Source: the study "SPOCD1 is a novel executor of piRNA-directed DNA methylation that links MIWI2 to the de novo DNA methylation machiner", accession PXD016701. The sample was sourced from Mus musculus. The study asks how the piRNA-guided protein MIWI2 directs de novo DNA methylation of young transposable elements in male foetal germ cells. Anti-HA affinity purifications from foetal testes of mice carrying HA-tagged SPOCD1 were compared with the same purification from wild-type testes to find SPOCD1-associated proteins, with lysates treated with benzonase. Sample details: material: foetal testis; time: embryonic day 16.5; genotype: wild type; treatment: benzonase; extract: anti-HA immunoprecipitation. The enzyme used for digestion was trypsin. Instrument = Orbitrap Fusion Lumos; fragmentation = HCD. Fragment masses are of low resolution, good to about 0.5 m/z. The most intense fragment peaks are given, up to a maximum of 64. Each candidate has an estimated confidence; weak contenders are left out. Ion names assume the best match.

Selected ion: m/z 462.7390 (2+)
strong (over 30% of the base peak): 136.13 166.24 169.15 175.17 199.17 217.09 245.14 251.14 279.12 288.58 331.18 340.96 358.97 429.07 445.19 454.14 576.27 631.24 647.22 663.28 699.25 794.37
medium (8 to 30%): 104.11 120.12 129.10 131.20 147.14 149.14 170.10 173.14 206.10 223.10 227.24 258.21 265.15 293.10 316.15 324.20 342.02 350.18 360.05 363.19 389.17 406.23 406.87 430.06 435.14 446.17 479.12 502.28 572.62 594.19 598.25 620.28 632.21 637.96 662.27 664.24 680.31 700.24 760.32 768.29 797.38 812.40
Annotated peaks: immonium Y (136.13), y1 (175.17), a2 (217.09), b2-H2O (227.24), b2 (245.14), b3 (316.15), y2 (331.18), y5^2+ (340.96), parent-H2O^2+ (454.14), b4 (479.12), b5-H2O (576.27), b5 (594.19), y5 (680.31)
Match: MLAYDRR, probability 0.90
Elemental formula: C39H65N13O11S; Theoretical neutral mass: 923.4647 Da; Mass error: -1.4 ppm; Explained intensity: 28%; Source protein: DNA polymerase zeta catalytic subunit (Rev3l, Q61493); Residues the ladder does not order: M1-L2